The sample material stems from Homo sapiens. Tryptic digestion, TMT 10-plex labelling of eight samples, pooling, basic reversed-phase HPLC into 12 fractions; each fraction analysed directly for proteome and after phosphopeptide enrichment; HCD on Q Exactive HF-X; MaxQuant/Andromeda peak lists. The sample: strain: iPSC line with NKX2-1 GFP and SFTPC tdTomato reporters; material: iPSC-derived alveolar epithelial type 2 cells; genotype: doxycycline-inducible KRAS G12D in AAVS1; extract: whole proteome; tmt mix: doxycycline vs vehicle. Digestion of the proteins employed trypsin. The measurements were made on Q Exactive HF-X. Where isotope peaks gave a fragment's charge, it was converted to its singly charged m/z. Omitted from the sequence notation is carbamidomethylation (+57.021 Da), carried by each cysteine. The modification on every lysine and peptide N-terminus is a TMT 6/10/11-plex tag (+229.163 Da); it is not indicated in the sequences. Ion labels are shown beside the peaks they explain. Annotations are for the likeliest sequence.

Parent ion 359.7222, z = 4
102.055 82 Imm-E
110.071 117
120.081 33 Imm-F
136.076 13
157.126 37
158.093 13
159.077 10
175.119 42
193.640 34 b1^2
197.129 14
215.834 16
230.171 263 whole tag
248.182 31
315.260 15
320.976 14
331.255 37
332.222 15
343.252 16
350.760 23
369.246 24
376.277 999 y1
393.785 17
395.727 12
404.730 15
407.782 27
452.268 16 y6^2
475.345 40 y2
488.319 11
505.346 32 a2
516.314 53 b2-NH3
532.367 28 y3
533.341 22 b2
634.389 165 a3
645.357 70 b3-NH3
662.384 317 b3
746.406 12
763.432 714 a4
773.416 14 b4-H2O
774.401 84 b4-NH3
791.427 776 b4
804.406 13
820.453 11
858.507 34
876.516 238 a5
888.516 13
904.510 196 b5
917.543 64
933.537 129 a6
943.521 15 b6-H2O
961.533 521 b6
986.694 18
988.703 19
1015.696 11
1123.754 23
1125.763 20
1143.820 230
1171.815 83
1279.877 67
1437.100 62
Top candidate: RFEELGVK (very high)
Calculated mass: 1434.8600 Da
Source protein: Lactoylglutathione lyase (GLO1, Q04760)
Organism: Homo sapiens
Measured neutral mass: 1434.860 Da
Order not fixed by the main ion series: none